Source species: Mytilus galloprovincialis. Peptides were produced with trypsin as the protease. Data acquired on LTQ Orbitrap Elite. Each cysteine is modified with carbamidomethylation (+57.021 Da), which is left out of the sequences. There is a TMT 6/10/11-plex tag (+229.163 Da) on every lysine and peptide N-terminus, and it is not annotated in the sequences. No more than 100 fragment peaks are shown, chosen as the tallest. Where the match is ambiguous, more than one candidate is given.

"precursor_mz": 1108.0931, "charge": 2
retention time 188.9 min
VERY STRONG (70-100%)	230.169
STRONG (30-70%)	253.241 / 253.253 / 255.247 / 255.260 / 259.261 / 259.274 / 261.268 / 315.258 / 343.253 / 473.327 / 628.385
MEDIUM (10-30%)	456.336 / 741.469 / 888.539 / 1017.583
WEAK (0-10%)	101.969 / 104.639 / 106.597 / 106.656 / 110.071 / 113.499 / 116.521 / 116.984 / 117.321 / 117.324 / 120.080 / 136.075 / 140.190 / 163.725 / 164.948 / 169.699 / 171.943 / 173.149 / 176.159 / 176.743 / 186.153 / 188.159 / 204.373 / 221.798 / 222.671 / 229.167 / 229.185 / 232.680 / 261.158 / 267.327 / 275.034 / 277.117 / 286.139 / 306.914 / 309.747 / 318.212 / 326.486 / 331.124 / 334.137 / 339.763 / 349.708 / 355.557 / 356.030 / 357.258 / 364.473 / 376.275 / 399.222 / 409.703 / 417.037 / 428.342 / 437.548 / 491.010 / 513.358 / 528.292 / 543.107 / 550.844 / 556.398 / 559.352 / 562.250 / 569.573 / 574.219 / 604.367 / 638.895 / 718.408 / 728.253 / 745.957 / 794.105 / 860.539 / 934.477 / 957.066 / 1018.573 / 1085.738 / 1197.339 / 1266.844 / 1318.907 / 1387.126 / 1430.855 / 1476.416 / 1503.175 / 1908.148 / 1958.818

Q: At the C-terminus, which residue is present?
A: Lysine, written K.

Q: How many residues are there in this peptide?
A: It has 15 residues.

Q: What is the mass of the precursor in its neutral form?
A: 2214.172 Da, which is the difference m/z − 1.00728 multiplied by 2.

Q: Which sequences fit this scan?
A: {"IIGDIFEYTSENMPK": 0.99}

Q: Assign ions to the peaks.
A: 376.275 is y1, 473.327 is y2, 604.367 is y3, 718.408 is y4, 934.477 is y6, 343.253 is b1, 456.336 is b2, 513.358 is b3, 628.385 is b4, 741.469 is b5, 888.539 is b6, 1017.583 is b7, 315.258 is a1, 428.342 is a2, 860.539 is a6, 286.139 is internal IGD, 331.124 is internal SEN, 399.222 is internal IGDI, 120.080 is immonium F, 136.075 is immonium Y, 230.169 is intact tag

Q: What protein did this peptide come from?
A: methylmalonyl-CoA mutase (MGAL_10B076692, A0A8B6HIH7), residues 236 to 250.

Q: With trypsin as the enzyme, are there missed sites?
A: Zero missed sites.

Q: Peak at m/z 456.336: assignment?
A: The ion b2 gives the peak at m/z 456.336; it corresponds to the first 2 residues (II), charge 1+.